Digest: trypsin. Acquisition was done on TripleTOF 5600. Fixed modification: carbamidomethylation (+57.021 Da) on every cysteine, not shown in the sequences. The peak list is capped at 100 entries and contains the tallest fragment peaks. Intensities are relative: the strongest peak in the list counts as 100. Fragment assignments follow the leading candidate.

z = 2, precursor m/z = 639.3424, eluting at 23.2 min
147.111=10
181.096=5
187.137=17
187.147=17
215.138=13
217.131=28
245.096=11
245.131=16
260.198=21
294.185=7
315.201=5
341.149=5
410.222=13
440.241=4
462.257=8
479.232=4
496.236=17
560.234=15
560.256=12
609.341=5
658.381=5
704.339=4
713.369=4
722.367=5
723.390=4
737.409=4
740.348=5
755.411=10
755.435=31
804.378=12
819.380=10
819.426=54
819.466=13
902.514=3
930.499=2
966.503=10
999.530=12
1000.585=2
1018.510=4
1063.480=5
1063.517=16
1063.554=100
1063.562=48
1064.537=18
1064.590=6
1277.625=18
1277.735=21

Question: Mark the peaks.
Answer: 147.111 is y1, 260.198 is y2, 462.257 is y4, 722.367 is y6, 819.426 is y7, 410.222 is y7(2+), 966.503 is y8, 1063.554 is y9, 215.138 is b2, 1018.510 is b9, 658.381 is y6-64, 755.435 is y7-64, 294.185 is b3-18, 187.147 is a2

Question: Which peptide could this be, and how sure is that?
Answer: TLPFPM[Oxidation]LSDIK [99%]

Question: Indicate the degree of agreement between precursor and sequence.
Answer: By calculation the m/z is 639.3441, which means an error of -2.7 ppm.

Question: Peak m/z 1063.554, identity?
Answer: The peak at m/z 1063.554 comes from y9, that is, the last 9 residues (PFPMLSDIK), charge 1+.

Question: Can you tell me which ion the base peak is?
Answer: m/z 1063.554 is labelled y9, which refers to the last 9 residues (PFPMLSDIK), charge 1+.

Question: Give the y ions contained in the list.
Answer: y1, y2, y4, y6, y7, y8 and y9.